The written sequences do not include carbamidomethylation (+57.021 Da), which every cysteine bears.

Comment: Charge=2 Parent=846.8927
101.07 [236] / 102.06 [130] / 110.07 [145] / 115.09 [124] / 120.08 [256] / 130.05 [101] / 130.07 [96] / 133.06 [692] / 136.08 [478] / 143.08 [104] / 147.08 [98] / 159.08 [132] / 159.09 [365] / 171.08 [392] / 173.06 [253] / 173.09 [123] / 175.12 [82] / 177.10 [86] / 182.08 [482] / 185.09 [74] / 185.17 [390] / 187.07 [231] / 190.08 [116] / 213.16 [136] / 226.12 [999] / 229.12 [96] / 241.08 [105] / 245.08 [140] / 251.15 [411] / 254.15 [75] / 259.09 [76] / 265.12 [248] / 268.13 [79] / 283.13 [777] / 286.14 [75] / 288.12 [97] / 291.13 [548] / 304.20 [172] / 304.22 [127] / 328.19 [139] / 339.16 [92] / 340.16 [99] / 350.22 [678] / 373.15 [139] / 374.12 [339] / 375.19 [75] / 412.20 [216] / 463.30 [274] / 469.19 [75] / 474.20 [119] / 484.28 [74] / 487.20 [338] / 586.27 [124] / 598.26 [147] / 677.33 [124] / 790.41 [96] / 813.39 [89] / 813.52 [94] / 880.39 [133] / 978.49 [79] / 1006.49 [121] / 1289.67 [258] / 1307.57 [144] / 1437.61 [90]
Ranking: {"VIDEELNPQWGETY": "very high"}
Modified residues: none
Molecular formula: C76H109N17O27
Calculated mass: 1691.7679 Da
Precursor mass error: +1.8 ppm
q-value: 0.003
Organism: Homo sapiens
Peptide ends: one end was not made by the enzyme
What each peak is:
- y1, 182.08
- y2, 283.13
- y4, 469.19
- y7, 880.39
- b2, 213.16
- b3, 328.19
- b5, 586.27
- b7, 813.39
- y2-H2O, 265.12
- a2, 185.17
- internal-GET, 288.12
- internal-NPQ, 340.16
- internal-WGE, 373.15
- internal-DEE, 374.12
- internal-PQW, 412.20
- internal-WGET, 474.20
- internal-IDEE, 487.20
- internal-PQWGE, 598.26
- Q immonium, 101.07
- E immonium, 102.06
- Y immonium, 136.08
- W immonium, 159.09

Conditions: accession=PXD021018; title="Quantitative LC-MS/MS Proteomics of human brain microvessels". Taxon: Homo sapiens. Recorded for this sample: material: brain microvessels; extract: tryptic peptides (FASP). Digest: trypsin. MS2 spectra: HCD, acquired on Q Exactive HF.